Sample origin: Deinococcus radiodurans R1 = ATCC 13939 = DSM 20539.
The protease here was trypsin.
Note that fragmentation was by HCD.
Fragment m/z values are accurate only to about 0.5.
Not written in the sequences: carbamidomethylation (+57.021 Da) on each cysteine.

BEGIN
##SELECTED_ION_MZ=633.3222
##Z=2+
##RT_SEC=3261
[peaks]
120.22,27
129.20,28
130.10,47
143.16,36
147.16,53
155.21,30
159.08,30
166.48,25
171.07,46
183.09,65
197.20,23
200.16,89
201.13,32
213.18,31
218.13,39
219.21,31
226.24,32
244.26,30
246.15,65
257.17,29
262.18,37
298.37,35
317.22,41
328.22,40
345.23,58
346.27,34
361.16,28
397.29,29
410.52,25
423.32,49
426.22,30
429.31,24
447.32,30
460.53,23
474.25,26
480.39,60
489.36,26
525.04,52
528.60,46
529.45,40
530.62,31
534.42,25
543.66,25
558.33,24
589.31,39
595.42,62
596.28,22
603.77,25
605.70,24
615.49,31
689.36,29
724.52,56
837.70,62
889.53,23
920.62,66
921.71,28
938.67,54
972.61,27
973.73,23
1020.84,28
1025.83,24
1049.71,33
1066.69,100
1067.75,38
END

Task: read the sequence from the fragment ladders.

Precursor neutral mass is 1264.630 Da (m/z 633.3222, charge state 2+).

Reading from the C-terminal end, the y series starts at water plus a proton (19.018):
y1 147.16: +128.14 = K/Q
y3 317.22: +170.06 = possibly A + V, or G + L/I
y4 480.39: +163.17 = Y
y5 595.42: +115.03 = D
y6 724.52: +129.10 = E
y7 837.70: +113.18 = L/I
y8 938.67: +100.97 = T
y9 1066.69: +128.02 = K/Q
Delta (MH+ - last y): 198.95 = possibly A + K/Q

b fragments, read from the N-terminus, starting with one proton (1.007):
b2 200.16: +199.15 = possibly A + K/Q
b3 328.22: +128.06 = K/Q
b4 429.31: +101.09 = T

Together the steps give {199.15}(K/Q)TLEDY{170.06}(K/Q), with each open stretch written as its mass. Leu and Ile weigh the same, so both are written L.

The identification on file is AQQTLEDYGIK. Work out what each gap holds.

199.15 = AQ (calculated 199.096)
170.06 = GI (calculated 170.106)
Peptide mass: 1264.630 Da (calculated).

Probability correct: 99%
Peak identities: 147.16 (y1 +K); 317.22 (y3 +GI); 480.39 (y4 +Y); 595.42 (y5 +D); 298.37 (y5^2+); 724.52 (y6 +E); 837.70 (y7 +L); 938.67 (y8 +T); 1066.69 (y9 +Q); 200.16 (b2 +AQ); 328.22 (b3 +Q); 429.31 (b4 +T); 129.20 (y1-18); 410.52 (y7-18^2+); 183.09 (b2-17); 596.28 (y5 isotope); 1067.75 (y9 isotope)